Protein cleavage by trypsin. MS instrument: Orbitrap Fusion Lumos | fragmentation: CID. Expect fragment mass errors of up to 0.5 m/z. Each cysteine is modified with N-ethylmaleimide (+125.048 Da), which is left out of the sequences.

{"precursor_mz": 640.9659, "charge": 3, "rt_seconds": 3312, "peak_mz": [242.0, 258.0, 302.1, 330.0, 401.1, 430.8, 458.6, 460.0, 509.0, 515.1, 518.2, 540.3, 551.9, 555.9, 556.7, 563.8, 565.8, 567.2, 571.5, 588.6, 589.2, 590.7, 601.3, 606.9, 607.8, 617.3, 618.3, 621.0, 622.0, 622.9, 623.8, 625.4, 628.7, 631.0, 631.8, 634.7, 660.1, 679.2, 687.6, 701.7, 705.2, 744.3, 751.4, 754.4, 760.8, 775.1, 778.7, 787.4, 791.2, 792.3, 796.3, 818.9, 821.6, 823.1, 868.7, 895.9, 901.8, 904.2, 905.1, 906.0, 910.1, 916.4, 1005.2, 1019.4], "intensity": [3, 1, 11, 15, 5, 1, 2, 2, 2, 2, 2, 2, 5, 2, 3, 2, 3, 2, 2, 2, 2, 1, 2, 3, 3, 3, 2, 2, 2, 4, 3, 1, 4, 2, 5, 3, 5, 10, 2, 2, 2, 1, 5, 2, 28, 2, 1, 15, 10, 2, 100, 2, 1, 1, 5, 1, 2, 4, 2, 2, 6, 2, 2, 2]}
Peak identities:
302.1 a(2)
330.0 b(2)
401.1 b(3)
565.8 b(9)++
589.2 y(5)
628.7 y(11)++
660.1 y(6)
679.2 y(12)++
760.8 y(13)++
787.4 y(14)-H2O++
791.2 y(7)
792.3 y(7) M+1
796.3 y(14)++
904.2 y(8)
905.1 y(8) M+1
Best hit: TCAYTNHTIMAEALEK [very strong]
Mods: only the fixed ones
Precursor mass error: +0.1 ppm
Share of listed intensity explained: 65%
Bond coverage: 8 of 15
Observed mass: 1919.876 Da
Order not fixed by the main ion series: T1-C2, N6-T8, E12-K16